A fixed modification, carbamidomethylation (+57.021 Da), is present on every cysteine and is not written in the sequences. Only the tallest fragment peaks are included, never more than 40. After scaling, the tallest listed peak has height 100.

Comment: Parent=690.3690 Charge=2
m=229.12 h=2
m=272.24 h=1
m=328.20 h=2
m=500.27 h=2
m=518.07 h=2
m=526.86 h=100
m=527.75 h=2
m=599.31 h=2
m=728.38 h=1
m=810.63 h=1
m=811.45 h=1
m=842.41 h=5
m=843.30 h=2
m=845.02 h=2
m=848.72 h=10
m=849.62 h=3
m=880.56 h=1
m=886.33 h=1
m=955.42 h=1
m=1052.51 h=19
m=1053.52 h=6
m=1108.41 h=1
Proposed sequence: DLVPLNEVNNPR, confident, 99%
Modifications: none; Molecular formula: C59H98N18O20; Calculated monoisotopic mass: 1378.7205 Da; Bonds covered: 6 of 11; Protein match: Sigma factor sigB regulation protein rsbU (B9G79_07190, A0A1Z3N7H7); Position in protein: 482-493; Taxon: Bdellovibrio bacteriovorus; Precursor neutral mass: 1378.723 Da; Stretches of unproven order: D1-L2, P4-L5, N6-E7, P11-R12
Explained peaks: 526.86: y9 2+; 1052.51: y9; 1053.52: y9 iso1; 842.41: y7; 599.31: y5; 518.07: y9-H2O 2+; 500.27: y4; 843.30: y7 iso1; 328.20: b3; 229.12: b2; 272.24: y2; 880.56: b8

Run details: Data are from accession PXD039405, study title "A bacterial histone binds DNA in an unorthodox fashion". Protease for the digest: trypsin. Precursor fragmentation: CID. Fragment m/z values are accurate only to about 0.5.